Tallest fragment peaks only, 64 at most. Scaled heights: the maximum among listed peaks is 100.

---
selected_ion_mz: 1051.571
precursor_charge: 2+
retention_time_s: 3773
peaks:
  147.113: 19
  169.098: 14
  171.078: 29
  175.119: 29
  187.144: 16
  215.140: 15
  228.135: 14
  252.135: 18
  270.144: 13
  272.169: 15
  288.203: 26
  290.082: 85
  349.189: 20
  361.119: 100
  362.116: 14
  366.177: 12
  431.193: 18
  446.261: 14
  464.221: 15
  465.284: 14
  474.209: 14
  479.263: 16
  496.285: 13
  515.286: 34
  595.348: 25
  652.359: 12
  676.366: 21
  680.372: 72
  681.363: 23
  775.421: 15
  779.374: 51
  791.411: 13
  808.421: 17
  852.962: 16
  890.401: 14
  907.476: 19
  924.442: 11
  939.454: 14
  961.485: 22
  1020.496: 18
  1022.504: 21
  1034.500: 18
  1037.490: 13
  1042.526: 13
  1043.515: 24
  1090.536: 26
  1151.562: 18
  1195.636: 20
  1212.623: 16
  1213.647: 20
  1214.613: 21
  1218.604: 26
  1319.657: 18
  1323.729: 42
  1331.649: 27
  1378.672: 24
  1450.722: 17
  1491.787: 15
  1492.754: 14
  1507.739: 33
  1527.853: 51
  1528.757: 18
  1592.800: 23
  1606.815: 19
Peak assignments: y1+ = 147.113, y3+ = 349.189, y4+ = 464.221, y7+ = 779.374, y9+ = 1020.496, y13+ = 1450.722, y14+ = 1507.739, y15+ = 1606.815, b5+ = 496.285, b6+ = 595.348, b13+ = 1323.729, y8-NH3+ = 890.401, b2-NH3+ = 169.098, b5-NH3+ = 479.263, b15-H2O++ = 775.421, prec-H2O++ = 1042.526
Top hit: KGPNVVGPYGLLQPFADAMK
Confidence: 90%
Other possibilities: none
PTMs: none
Chemical formula: C97H152N24O26S
Monoisotopic mass: 2101.1030 Da
Share of listed intensity explained: 23%
Cleavages seen: 8 of 19
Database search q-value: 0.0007
Protein's organism: Homo sapiens
Observed mass: 2101.127 Da
Residues whose order the peaks leave open: K1-V5, P8-L11, L12-Q13, P14-A16, A18-M19

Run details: Derived from Homo sapiens. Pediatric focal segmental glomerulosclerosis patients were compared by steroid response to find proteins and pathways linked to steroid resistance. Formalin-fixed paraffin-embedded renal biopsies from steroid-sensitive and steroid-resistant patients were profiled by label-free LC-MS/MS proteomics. The sample: material: kidney biopsy, formalin-fixed paraffin-embedded; clinical group: focal segmental glomerulosclerosis (children). Enzyme: trypsin. Spectra were acquired by HCD fragmentation; the instrument was Q Exactive HF.